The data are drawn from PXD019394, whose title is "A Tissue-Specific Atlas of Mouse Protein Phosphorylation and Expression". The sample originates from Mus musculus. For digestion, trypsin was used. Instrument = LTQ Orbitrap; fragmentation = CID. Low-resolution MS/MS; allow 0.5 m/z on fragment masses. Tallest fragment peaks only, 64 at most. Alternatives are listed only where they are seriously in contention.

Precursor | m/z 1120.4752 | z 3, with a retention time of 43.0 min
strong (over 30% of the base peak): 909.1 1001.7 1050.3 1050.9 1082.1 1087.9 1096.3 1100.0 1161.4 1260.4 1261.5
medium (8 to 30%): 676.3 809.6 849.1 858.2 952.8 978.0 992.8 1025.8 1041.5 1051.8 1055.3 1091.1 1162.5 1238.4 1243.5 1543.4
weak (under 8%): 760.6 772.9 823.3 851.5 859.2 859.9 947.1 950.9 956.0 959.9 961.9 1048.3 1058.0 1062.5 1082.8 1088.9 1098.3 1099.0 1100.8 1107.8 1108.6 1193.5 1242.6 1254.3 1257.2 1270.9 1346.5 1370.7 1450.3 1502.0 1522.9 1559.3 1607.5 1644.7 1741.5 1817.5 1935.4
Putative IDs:
#1 NKDSASDTASAIVPSVTPS[Phospho]VDSDDESFS[Phospho]KDK | very low
#2 NKDSASDTASAIVPSVTPS[Phospho]VDSDDES[Phospho]FSKDK | very low
#3 NKDSASDTASAIVPSVTPS[Phospho]VDS[Phospho]DDESFSKDK | very low
#4 NKDSASDTASAIVPSVTPSVDSDDES[Phospho]FS[Phospho]KDK | very low
Too few site-determining ions to place the modification firmly.
Neutral mass: 3358.404 Da
Interpreted peaks for the first candidate: 858.2 is y14++, 909.1 is y15++, 1050.3 is y18++, 1100.0 is y19++, 1270.9 is y23++, 1559.3 is y29++, 1048.3 is b11, 1161.4 is b12, 1260.4 is b13, 1543.4 is b16, 1644.7 is b17, 1741.5 is b18, 1254.3 is y11-H3PO4, 760.6 is y13-H3PO4++, 859.9 is y15-H3PO4++, 1817.5 is y16-H3PO4, 952.8 is y17-H3PO4++, 992.8 is y17-H2O++, 1041.5 is y18-H2O++, 1242.6 is b13-H2O, 1243.5 is b13-NH3, 1096.3 is b22-H2O++, 809.6 is y13++ or y14-H3PO4++, 1001.7 is y17++ or y28+++, 1091.1 is y19-H2O++ or y19-NH3++, 1087.9 is precursor-H3PO4+++, 1162.5 is b12 M+1, 1261.5 is b13 M+1